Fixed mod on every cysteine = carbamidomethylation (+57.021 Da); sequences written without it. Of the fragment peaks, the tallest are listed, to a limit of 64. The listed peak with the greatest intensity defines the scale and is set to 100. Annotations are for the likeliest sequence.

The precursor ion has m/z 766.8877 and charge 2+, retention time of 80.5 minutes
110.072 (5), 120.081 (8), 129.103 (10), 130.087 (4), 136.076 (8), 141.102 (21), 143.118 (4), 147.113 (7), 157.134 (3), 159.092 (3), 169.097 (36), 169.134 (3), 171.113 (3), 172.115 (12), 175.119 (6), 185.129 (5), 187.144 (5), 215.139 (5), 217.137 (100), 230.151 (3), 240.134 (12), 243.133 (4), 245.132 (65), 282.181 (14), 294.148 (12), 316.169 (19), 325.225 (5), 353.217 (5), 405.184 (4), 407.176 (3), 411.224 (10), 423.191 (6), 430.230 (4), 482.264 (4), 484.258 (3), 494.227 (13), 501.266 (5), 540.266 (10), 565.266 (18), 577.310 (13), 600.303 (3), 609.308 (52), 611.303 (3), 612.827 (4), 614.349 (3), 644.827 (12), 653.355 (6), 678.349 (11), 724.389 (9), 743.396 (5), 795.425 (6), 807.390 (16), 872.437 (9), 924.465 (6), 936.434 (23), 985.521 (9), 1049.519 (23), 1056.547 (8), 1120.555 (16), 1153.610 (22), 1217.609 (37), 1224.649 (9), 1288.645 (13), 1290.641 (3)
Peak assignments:
147.113: y1+ +K
294.148: y2+ +M[Oxidation]
423.191: y3+ +E
494.227: y4+ +A
565.266: y5+ +A
678.349: y6+ +I
807.390: y7+ +E
936.434: y8+ +E
1049.519: y9+ +L
1120.555: y10+ +A
1217.609: y11+ +P
609.308: y11++
1288.645: y12+ +A
644.827: y12++
245.132: b2+ +MI
316.169: b3+ +A
484.258: b5+ +PA
129.103: y1-H2O+
130.087: y1-NH3+
230.151: y2-CH4SO+
405.184: y3-H2O+
430.230: y4-CH4SO+
501.266: y5-CH4SO+
614.349: y6-CH4SO+
743.396: y7-CH4SO+
872.437: y8-CH4SO+
985.521: y9-CH4SO+
1153.610: y11-CH4SO+
577.310: y11-CH4SO++
600.303: y11-H2O++
1224.649: y12-CH4SO+
612.827: y12-CH4SO++
217.137: a2+
141.102: AP-CO internal
157.134: IA-CO internal
169.097: AP internal
185.129: IA internal
215.139: LE-CO internal
240.134: APA internal
243.133: LE internal
282.181: IAP internal
353.217: IAPA internal
411.224: PALE internal
540.266: PALEE internal
653.355: PALEEI internal
Match: MIAPALEEIAAEM[Oxidation]K
Match probability: 99%
Elemental formula: C66H113N15O22S2
Precursor mass error: -1.1 ppm
Matched intensity: 87%
Precursor neutral mass: 1531.761 Da

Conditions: In terms of species, the sample is from Methylocystis hydrogenophila. Experimental condition: strain: SC2; material: cells. Peptides were produced with trypsin as the protease. Acquisition was done on Q Exactive.